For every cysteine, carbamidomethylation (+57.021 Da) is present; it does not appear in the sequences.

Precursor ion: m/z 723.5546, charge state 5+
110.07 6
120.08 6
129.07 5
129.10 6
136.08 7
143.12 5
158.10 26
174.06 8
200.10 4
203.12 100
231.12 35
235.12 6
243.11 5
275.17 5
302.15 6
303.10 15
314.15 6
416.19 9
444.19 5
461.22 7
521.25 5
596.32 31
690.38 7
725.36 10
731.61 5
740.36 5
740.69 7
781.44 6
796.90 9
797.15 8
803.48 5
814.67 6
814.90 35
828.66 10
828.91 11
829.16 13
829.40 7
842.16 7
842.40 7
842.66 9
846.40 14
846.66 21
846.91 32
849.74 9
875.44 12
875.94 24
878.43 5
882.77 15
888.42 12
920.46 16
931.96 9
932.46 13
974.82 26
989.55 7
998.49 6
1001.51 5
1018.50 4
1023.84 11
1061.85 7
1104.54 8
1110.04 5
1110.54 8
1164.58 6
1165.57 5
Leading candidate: MVAGANFYIVGRDPAGMPHPETGKDLYEPSHGAK isolated at M+1 (confidence 0.75) / MVAGAN[Deamidated]FYIVGRDPAGMPHPETGKDLYEPSHGAK (confidence 0.15)
Protein match: Bifunctional 3'-phosphoadenosine 5'-phosphosulfate synthase 1 (PAPSS1, O43252) | Position in protein: 511-544 | Taxon: Homo sapiens
Labelled peaks (best match): {"275.17": "y(3)", "596.32": "y(6)", "725.36": "y(7)", "888.42": "y(8)", "1001.51": "y(9)", "814.90": "y(15)^2", "931.96": "y(17)^2", "1110.04": "y(21)^2", "740.36": "y(21)^3", "849.74": "y(24)^3", "882.77": "y(25)^3", "920.46": "y(26)^3", "974.82": "y(27)^3", "1023.84": "y(28)^3", "1061.85": "y(29)^3", "1104.54": "y(31)^3", "231.12": "b(2)", "302.15": "b(3)", "129.10": "y(1)-H2O", "203.12": "a(2)", "129.07": "int(AG)", "200.10": "int(AGA)", "235.12": "int(PH)", "243.11": "int(GAN)", "314.15": "int(AGAN)", "461.22": "int(PHPE)", "110.07": "imm(H)", "120.08": "imm(F)", "136.08": "imm(Y)", "740.69": "y(21)^3+i", "932.46": "y(17)^2+i", "1110.54": "y(21)^2+i"}

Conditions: The sample analysed here came from Homo sapiens. Cleavage enzyme: trypsin. Fragmentation used: HCD.